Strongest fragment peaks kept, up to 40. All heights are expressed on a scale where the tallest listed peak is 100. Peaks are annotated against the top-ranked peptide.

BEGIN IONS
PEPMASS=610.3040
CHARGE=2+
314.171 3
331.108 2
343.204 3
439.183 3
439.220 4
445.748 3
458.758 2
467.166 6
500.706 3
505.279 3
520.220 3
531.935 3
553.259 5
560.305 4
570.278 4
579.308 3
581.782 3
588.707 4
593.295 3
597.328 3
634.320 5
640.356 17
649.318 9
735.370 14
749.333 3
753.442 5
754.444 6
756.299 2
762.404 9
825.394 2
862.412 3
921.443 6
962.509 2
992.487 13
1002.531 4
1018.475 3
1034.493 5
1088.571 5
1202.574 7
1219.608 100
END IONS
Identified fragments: no ion series assigned
ID: no peptide assigned

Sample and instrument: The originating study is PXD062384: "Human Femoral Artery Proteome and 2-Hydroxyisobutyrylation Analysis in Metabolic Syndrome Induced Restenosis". Sample from Homo sapiens. Digestion: trypsin. Spectra from timsTOF Pro. Note that fragments of known charge are reported as if singly charged.